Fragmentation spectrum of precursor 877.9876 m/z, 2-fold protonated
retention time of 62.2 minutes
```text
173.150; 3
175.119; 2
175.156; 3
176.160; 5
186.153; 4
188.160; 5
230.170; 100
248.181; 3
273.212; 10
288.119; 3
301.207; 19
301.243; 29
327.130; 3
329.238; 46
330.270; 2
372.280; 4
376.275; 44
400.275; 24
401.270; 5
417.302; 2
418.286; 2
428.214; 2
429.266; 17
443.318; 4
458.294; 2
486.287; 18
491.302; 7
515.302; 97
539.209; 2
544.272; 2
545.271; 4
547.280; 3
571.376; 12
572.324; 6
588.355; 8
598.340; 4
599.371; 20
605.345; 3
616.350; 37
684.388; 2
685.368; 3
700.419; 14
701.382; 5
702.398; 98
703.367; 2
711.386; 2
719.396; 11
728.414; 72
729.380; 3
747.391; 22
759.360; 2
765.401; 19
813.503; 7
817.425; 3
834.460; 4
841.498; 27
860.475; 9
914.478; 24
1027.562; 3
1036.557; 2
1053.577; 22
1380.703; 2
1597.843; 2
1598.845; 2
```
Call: (tmt)-AQGLEIPDPNDK(tmt) (secure)
Mods: a TMT 6/10/11-plex tag on the N-terminus and a TMT 6/10/11-plex tag on K12 | Chemical formula: C71[13C]8H129N17[15N]2O25 | Explained intensity: 59% | Observed mass: 1753.961 Da | Order taken from the database: none
Interpreted peaks:
230.170	whole tag
273.212	a1
301.207	b1
327.130	int DPN
376.275	y1
401.270	a2
428.214	int QGLE
429.266	b2
458.294	a3
486.287	b3
491.302	y2
539.209	int PDPND
571.376	a4
599.371	b4
605.345	y3
684.388	y4-H2O
685.368	y4-NH3
700.419	a5
702.398	y4
711.386	b5-NH3
728.414	b5
813.503	a6
817.425	y5
841.498	b6
914.478	y6
1027.562	y7
1036.557	b8-NH3
1053.577	b8

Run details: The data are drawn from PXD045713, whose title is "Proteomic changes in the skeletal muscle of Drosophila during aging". The sample derives from Drosophila melanogaster. Experimental condition: run type: fraction series; strain: w1118; material: thorax (skeletal muscle), male; mixed conditions: age 1 week and 8 weeks; fraction: 11. Protease used: trypsin. For these measurements the instrument was Orbitrap Fusion and fragmentation was done by HCD.